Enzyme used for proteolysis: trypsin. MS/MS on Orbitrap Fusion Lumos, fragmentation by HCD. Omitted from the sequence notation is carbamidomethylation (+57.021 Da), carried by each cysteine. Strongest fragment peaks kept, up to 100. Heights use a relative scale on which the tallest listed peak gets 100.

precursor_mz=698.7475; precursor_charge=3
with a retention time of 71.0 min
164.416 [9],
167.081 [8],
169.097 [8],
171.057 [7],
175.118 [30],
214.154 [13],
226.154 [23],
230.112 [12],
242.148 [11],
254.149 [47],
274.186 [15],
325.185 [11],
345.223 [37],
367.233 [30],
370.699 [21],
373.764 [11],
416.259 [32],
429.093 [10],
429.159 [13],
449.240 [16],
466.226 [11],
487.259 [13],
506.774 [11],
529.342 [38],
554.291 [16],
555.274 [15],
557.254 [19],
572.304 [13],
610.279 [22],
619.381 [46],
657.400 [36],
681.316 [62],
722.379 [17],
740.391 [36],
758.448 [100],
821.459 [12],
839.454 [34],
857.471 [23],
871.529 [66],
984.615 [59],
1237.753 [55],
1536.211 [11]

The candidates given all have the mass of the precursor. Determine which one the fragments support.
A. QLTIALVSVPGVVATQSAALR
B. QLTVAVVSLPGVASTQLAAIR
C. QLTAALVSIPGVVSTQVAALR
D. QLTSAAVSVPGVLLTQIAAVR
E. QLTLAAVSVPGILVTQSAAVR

Best fit: D
Match counts for b and y ions: 2 for A, 2 for B, 5 for C, 14 for D and 5 for E.

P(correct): 99%
Peak annotations:
ion	m/z
y1	175.12
y2	274.19
y3	345.22
y4	416.26
y5	529.34
y6	657.40
y7	758.45
y8	871.53
y9	984.62
y12	1237.75
y12++	619.38
b2	242.15
b6	572.30
b9	857.47
b3-H2O	325.19
b6-H2O	554.29
b6-NH3	555.27
b8-H2O	740.39
b9-H2O	839.45
a2	214.15
int TQ	230.11
int VPG	254.15
int PGVL	367.23